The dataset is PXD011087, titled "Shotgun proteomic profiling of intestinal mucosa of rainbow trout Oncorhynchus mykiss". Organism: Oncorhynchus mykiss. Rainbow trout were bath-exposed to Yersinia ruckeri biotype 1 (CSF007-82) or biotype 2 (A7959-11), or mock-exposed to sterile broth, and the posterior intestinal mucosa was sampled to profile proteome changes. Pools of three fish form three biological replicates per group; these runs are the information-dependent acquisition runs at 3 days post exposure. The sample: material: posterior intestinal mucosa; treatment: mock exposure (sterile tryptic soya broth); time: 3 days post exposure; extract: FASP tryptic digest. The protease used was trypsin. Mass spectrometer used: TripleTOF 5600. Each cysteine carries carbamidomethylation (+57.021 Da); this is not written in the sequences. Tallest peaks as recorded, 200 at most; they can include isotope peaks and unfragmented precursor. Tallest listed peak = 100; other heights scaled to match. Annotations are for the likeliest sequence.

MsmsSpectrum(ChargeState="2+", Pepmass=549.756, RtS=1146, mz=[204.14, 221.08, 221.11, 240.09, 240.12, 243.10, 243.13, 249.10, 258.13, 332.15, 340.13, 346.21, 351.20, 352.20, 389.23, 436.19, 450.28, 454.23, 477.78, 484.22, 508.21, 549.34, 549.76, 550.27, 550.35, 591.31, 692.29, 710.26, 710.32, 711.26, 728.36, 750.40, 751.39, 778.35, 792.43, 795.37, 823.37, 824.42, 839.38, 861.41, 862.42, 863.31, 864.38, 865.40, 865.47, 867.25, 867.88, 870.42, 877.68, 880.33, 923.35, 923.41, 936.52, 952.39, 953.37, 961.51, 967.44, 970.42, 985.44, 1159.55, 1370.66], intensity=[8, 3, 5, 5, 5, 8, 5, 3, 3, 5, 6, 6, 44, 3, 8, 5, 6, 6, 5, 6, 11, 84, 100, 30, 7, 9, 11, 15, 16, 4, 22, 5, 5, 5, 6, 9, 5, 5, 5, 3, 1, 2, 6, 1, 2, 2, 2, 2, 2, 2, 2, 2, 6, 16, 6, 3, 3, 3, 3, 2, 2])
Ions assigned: 389.23: y3; 591.31: y5; 728.36: y6; 985.44: y8; 243.10: b2; 508.21: b4; 710.26: b6; 823.37: b7; 952.39: b8; 839.38: y7-NH3; 967.44: y8-H2O; 484.22: y8-H2O++; 549.76: prec++; 711.26: b6 M+1
Putative IDs:
#1 [Acetyl]-AEQHSDLEK | firm, 99%
Theoretical neutral mass: 1097.4989 Da; Intensity explained: 38%; Precursor neutral mass: 1097.497 Da; Residues the ladder does not order: S5-D6